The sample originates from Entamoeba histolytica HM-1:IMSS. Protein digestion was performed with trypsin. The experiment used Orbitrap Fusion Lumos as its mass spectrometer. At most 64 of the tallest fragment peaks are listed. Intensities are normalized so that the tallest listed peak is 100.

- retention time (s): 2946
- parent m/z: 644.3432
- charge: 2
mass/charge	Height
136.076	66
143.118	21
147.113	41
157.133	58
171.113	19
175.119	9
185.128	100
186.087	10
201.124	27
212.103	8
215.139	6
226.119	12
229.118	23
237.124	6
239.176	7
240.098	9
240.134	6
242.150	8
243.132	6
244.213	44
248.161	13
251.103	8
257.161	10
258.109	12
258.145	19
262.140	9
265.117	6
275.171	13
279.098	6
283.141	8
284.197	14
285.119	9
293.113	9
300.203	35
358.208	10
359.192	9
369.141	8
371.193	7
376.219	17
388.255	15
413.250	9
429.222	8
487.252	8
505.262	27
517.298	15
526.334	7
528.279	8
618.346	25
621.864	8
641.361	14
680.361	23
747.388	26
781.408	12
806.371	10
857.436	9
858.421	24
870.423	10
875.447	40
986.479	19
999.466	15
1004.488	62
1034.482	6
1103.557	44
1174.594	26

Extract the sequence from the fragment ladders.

Neutral mass 1286.672 Da (precursor m/z 644.3432, 2+).

The y series goes from the C-terminus, and its starting value is water plus a proton (19.018):
y1 147.113: +128.095 = K
y2 248.161: +101.048 = T
y3 376.219: +128.058 = Q
y4 505.262: +129.043 = E
y5 618.346: +113.084 = L/I
y6 747.388: +129.042 = E
y7 875.447: +128.059 = Q
y8 1004.488: +129.041 = E
y9 1103.557: +99.069 = V
y10 1174.594: +71.037 = A
Last y -> MH+ (whole peptide): 113.09 = L/I

b ladder (N-terminus first), start = proton (1.007):
b2 185.128: +184.121 = a mass that would fit A + L/I
b3 284.197: +99.069 = V

Match = IAVEQELEQTK, mass (calc.) = 1286.672 Da. Caveat: nothing in these steps tells L from I.

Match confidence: high, 99%
Annotation: 143.118 int. AV-CO | 147.113 y1 | 157.133 a2 | 171.113 int. AV | 185.128 b2 | 201.124 int. VE-CO | 215.139 int. EL-CO | 229.118 int. VE | 240.098 int. EQ-H2O | 243.132 int. EL | 248.161 y2 | 258.109 int. EQ | 284.197 b3 | 358.208 y3-H2O | 359.192 y3-NH3 | 371.193 int. QEL | 376.219 y3 | 429.222 y7-H2O++ | 487.252 y4-H2O | 505.262 y4 | 618.346 y5 | 747.388 y6 | 857.436 y7-H2O | 858.421 y7-NH3 | 875.447 y7 | 986.479 y8-H2O | 1004.488 y8 | 1103.557 y9 | 1174.594 y10